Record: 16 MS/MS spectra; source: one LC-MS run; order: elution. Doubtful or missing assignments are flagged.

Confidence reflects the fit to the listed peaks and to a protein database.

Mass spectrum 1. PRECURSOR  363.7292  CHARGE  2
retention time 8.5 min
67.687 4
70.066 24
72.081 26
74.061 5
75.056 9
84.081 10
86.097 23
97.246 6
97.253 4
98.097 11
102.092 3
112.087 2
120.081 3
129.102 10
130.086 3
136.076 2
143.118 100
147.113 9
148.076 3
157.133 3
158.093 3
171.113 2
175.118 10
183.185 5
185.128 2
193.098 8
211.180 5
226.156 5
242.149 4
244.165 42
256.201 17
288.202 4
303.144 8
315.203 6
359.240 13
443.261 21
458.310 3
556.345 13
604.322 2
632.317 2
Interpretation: (cam)-ILGAAPK
Confidence: probable, 90%
Close rivals: -
Bonds covered: 5 of 6 | Neutral mass: 725.444 Da
Annotation: y1+ = 147.113; y2+ = 244.165; y3+ = 315.203; y5+ = 443.261; y6+ = 556.345; b1+ = 171.113; y1-H2O+ = 129.102; y1-NH3+ = 130.086; y2-H2O+ = 226.156; a1+ = 143.118; a2+ = 256.201; int LGA = 242.149; Imm-P = 70.066; Imm-K-NH3 = 84.081; Imm-L/I = 86.097

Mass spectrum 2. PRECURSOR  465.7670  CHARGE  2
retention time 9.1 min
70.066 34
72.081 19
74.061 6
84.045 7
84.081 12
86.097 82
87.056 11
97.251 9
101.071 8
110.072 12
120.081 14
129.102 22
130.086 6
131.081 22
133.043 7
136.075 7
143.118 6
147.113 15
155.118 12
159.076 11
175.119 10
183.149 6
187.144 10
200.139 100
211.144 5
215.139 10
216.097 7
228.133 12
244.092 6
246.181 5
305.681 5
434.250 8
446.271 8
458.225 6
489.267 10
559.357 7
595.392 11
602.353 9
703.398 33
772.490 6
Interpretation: (cam)-GLTLDQVK
Confidence: favoured, 65%
Close rivals: -
Neutral mass: 929.519 Da
Annotation: y1+ = 147.113; y2+ = 246.181; y4+ = 489.267; y5+ = 602.353; y6+ = 703.398; b2+ = 228.133; y1-H2O+ = 129.102; y1-NH3+ = 130.086; a1+ = 87.056; a2+ = 200.139; int LT-CO = 187.144; int LT = 215.139; int DQ-CO = 216.097; int DQ = 244.092; int TLDQ = 458.225; Imm-V = 72.081; Imm-T = 74.061; Imm-Q-NH3 = 84.045; Imm-K-NH3 = 84.081; Imm-L/I = 86.097; Imm-Q = 101.071

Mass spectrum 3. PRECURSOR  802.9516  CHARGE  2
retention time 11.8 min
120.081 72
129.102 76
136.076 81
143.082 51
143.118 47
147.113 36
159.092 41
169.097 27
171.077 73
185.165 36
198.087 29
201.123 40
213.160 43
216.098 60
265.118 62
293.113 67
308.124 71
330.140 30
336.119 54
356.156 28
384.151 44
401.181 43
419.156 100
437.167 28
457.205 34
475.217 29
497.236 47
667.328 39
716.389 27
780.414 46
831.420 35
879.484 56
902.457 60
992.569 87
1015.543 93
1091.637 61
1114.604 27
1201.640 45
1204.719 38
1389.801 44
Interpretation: (cam)-GTGGALVLVLYDEIK
Confidence: uncertain, 45%
Close rivals: -
Neutral mass: 1603.889 Da
Annotation: y1+ = 147.113; y5+ = 667.328; y6+ = 780.414; y7+ = 879.484; y8+ = 992.569; y9+ = 1091.637; y10+ = 1204.719; y13+ = 1389.801; b2+ = 216.098; b4+ = 330.140; b5+ = 401.181; y1-H2O+ = 129.102; b2-H2O+ = 198.087; Imm-Y = 136.076

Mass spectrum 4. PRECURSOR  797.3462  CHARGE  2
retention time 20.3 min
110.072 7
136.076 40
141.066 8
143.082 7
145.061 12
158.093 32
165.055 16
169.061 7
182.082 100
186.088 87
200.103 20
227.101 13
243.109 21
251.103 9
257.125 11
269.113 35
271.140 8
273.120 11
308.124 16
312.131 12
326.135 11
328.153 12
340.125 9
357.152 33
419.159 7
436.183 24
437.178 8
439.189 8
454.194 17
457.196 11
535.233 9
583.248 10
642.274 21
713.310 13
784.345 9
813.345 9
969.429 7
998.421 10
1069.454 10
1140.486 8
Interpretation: NAGNPETEGQAAQGSY
Confidence: secure, 99%
Close rivals: -
Bonds covered: 11 of 15 | Neutral mass: 1592.678 Da
Annotation: y1+ = 182.082; y2+ = 269.113; y3+ = 326.135; y4+ = 454.194; b2+ = 186.088; b3+ = 243.109; b4+ = 357.152; b6+ = 583.248; b8+ = 813.345; b10+ = 998.421; b11+ = 1069.454; b12+ = 1140.486; y2-H2O+ = 251.103; y3-H2O+ = 308.124; y4-H2O+ = 436.183; b2-NH3+ = 169.061; b4-NH3+ = 340.125; b5-NH3+ = 437.178; a2+ = 158.093; int AA = 143.082; int GS = 145.061; int QA = 200.103; int PE = 227.101; int GQA = 257.125; int QAA = 271.140; int QGS = 273.120; int PET = 328.153; int PETE = 457.196; int PETEGQ = 642.274; Imm-Y = 136.076

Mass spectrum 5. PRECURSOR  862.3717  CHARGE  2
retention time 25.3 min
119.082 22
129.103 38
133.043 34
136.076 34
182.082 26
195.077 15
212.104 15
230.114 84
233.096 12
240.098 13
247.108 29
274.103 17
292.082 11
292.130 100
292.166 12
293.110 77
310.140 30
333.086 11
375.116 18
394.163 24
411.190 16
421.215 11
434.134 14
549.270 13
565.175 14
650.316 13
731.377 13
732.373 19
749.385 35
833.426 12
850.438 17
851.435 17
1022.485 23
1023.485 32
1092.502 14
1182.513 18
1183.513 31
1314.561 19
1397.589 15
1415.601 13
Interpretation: KYEQTVTGDC(cam)MTQY
Confidence: secure, 99%
Close rivals: -
Bonds covered: 11 of 13 | Neutral mass: 1722.729 Da
Annotation: y1+ = 182.082; y2+ = 310.140; y3+ = 411.190; b2+ = 292.166; b3+ = 421.215; b4+ = 549.270; b5+ = 650.316; b6+ = 749.385; b7+ = 850.438; b9+ = 1022.485; b10+ = 1182.513; y2-H2O+ = 292.130; y2-NH3+ = 293.110; y3-NH3+ = 394.163; b6-H2O+ = 731.377; b12-NH3+ = 1397.589; int TGD = 274.103; int GDC(cam) = 333.086; int TGDC(cam) = 434.134; Imm-C(cam) = 133.043; Imm-Y = 136.076; b7+ isotope = 851.435

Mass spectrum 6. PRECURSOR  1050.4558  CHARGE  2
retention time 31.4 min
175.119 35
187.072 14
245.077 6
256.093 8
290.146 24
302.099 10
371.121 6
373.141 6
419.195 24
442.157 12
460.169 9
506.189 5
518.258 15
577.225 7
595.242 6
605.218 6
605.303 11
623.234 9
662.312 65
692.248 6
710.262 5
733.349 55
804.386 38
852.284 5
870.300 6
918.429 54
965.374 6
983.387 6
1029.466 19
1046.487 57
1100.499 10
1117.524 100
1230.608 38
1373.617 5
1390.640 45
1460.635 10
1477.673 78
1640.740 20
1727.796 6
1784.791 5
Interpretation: ADEGSYSC(cam)LAQNAAGSAE(me)ER
Confidence: uncertain, 45%
Close rivals: ADEGSYSC(cam)LAQNAAGSAEE(me)R (uncertain, 45%)
The site of the modification is ambiguous.
Neutral mass: 2098.897 Da
Annotation (top candidate): y1+ = 175.119; y4+ = 518.258; y6+ = 662.312; y7+ = 733.349; y8+ = 804.386; y9+ = 918.429; y10+ = 1046.487; y11+ = 1117.524; y12+ = 1230.608; y13+ = 1390.640; y14+ = 1477.673; y15+ = 1640.740; y17+ = 1784.791; b2+ = 187.072; b5+ = 460.169; b6+ = 623.234; b7+ = 710.262; b8+ = 870.300; b9+ = 983.387; y10-NH3+ = 1029.466; y11-NH3+ = 1100.499; y13-NH3+ = 1373.617; y14-NH3+ = 1460.635; b5-H2O+ = 442.157; b6-H2O+ = 605.218; b7-H2O+ = 692.248; b8-H2O+ = 852.284; b9-H2O+ = 965.374; int DE = 245.077; int DEG = 302.099

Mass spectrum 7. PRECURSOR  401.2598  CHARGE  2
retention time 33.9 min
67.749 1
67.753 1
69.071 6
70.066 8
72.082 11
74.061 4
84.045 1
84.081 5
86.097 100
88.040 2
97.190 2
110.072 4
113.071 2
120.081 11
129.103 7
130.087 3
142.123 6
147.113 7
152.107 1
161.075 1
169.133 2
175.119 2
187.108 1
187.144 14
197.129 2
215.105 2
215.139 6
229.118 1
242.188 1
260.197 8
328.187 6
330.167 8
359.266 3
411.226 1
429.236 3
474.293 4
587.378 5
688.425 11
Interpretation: TLE(me)AILK
Confidence: probable, 85%
Close rivals: -
Bonds covered: 4 of 6 | Neutral mass: 800.505 Da
Annotation: y1+ = 147.113; y2+ = 260.197; y5+ = 587.378; b2+ = 215.139; b4+ = 429.236; y1-H2O+ = 129.103; y1-NH3+ = 130.087; y2-H2O+ = 242.188; b2-H2O+ = 197.129; b4-H2O+ = 411.226; a1+ = 74.061; a2+ = 187.144; int E(me)A-CO = 187.108; int E(me)A = 215.105; int LE(me)A = 328.187; Imm-K-NH3 = 84.081; Imm-L/I = 86.097

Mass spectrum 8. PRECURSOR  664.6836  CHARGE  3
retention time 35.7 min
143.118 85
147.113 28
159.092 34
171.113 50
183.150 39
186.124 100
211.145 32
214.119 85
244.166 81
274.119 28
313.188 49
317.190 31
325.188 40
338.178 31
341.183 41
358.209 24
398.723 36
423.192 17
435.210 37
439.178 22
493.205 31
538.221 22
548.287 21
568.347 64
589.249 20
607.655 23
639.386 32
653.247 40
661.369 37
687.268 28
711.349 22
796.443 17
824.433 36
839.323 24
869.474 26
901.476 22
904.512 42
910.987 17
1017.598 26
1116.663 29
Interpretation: VAPEEHPILLTEAPLNPK, carrying an aluminium ion in place of three protons (+23.958 Da) at an undetermined site
Confidence: uncertain, 40%
Close rivals: -
Neutral mass: 1991.029 Da
Annotation: y1+ = 147.113; y2+ = 244.166; y3+ = 358.209; y5+ = 568.347; y6+ = 639.386; y8+ = 869.474; b2+ = 171.113; b6+ = 687.268; y3-NH3+ = 341.183; a2+ = 143.118; int PLN = 325.188

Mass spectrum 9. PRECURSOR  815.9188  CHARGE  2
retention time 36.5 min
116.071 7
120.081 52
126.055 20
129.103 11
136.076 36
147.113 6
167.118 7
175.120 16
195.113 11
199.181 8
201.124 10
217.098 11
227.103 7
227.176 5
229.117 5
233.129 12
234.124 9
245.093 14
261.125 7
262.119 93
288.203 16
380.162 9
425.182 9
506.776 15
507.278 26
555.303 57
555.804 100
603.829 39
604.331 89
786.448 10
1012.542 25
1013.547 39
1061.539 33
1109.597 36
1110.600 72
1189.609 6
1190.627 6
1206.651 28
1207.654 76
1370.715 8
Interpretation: FNYPPPELQQELR
Confidence: secure, 99%
Close rivals: -
Bonds covered: 7 of 12 | Neutral mass: 1629.823 Da
Annotation: y1+ = 175.120; y2+ = 288.203; y6+ = 786.448; y8+ = 1012.542; y8++ = 506.776; y9+ = 1109.597; y9++ = 555.303; y10+ = 1206.651; y10++ = 603.829; b2+ = 262.119; b3+ = 425.182; b2-NH3+ = 245.093; a2+ = 234.124; int PP-CO = 167.118; int PP = 195.113; int PE = 227.103; int YP-CO = 233.129; int YP = 261.125; Imm-F = 120.081; Imm-Y = 136.076

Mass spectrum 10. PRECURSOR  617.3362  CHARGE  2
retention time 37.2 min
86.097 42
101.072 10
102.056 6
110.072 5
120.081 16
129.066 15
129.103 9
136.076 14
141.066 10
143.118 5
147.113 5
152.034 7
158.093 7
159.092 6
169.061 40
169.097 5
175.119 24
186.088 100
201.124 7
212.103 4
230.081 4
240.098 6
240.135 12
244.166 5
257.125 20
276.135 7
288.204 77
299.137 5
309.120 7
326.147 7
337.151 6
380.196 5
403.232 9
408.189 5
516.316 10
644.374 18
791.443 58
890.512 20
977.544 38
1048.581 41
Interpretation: not identified
Neutral mass: 1232.658 Da

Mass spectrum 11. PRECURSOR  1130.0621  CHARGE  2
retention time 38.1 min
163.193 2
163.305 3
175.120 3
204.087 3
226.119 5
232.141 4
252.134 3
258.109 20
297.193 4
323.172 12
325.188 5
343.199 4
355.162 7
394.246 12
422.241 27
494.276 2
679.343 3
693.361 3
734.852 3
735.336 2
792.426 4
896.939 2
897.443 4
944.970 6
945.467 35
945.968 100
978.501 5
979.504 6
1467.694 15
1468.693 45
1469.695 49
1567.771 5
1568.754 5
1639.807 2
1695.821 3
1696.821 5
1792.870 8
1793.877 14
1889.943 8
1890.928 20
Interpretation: none found
Neutral mass: 2258.110 Da

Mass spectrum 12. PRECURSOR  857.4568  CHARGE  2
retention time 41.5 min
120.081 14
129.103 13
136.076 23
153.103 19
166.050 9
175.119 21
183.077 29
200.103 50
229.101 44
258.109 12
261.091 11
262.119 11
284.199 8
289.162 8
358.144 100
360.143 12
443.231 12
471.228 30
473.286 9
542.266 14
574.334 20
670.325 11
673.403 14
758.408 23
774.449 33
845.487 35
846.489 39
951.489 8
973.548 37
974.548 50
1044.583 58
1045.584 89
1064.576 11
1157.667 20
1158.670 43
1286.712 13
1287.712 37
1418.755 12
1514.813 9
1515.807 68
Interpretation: (cam)-AAPMEIAQATVTALNR
Confidence: favoured, 65%
Close rivals: -
Neutral mass: 1712.899 Da
Annotation: y1+ = 175.119; y2+ = 289.162; y4+ = 473.286; y5+ = 574.334; y6+ = 673.403; y7+ = 774.449; y8+ = 845.487; y9+ = 973.548; y10+ = 1044.583; y11+ = 1157.667; y12+ = 1286.712; y14+ = 1514.813; b2+ = 200.103; b6+ = 670.325; int PME = 358.144; int PMEI = 471.228; int PMEIA = 542.266

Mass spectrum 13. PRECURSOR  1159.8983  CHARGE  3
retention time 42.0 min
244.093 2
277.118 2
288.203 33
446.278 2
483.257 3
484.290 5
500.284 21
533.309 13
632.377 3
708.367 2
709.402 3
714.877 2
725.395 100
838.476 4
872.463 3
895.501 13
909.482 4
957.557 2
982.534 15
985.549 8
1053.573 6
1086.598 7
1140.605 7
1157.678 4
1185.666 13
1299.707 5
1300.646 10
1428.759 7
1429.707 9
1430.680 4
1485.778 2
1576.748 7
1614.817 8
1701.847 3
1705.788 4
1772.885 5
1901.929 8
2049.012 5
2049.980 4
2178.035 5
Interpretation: unassigned
Neutral mass: 3476.673 Da

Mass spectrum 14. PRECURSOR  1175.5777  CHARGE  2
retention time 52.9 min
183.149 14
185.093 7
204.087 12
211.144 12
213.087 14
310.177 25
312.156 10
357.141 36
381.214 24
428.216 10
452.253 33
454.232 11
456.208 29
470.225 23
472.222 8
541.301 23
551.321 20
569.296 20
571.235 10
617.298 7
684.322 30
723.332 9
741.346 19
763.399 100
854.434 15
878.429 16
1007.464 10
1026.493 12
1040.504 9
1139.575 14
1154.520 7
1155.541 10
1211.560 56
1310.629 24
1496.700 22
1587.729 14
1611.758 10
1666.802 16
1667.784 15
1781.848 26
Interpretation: LPSGDVN(deam)GLWVGFEDPDVAAYK
Confidence: secure, 98%
Close rivals: -
Bonds covered: 16 of 21 | Neutral mass: 2349.141 Da
Annotation: y2+ = 310.177; y3+ = 381.214; y4+ = 452.253; y5+ = 551.321; y7+ = 763.399; y8+ = 878.429; y9+ = 1007.464; y10+ = 1154.520; y11+ = 1211.560; y12+ = 1310.629; y13+ = 1496.700; y15+ = 1666.802; y16+ = 1781.848; b2+ = 211.144; b5+ = 470.225; b6+ = 569.296; b7+ = 684.322; b8+ = 741.346; b9+ = 854.434; b10+ = 1040.504; b11+ = 1139.575; b15+ = 1587.729; b8-H2O+ = 723.332; b16-NH3+ = 1667.784; a2+ = 183.149; a6+ = 541.301; int PS = 185.093; int DP = 213.087; int PDV = 312.156; int PSGD = 357.141; int PDVAA = 454.232; int PSGDV = 456.208; int N(deam)GLW = 472.222; int PSGDVN(deam) = 571.235; int PDVAAY = 617.298

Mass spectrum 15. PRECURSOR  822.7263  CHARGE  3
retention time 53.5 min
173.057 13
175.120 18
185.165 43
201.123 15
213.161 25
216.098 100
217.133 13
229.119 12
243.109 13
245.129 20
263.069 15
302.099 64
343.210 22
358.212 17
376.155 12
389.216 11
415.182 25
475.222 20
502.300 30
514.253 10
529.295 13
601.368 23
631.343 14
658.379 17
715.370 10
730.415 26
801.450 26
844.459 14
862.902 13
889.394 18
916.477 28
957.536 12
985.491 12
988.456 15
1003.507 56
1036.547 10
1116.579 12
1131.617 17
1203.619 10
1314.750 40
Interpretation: DGEIVDMLVDC(cam)SLTDAEVNQLK with an M+2 precursor
Confidence: probable, 90%
Close rivals: -
Bonds covered: 9 of 21 | Neutral mass: 2465.157 Da (M+2 peak)
Annotation: y4+ = 502.300; y5+ = 601.368; y6+ = 730.415; y7+ = 801.450; y8+ = 916.477; b2+ = 173.057; b3+ = 302.099; b4+ = 415.182; b5+ = 514.253

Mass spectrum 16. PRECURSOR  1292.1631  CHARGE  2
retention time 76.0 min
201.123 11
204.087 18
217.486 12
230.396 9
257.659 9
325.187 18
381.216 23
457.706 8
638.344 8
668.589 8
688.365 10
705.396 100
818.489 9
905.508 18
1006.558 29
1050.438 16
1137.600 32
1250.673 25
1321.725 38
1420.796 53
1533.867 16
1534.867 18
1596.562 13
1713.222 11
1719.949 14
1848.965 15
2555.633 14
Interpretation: unassigned
Neutral mass: 2582.312 Da

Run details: Protein digestion was performed with trypsin. The peptides were measured on Q Exactive HF.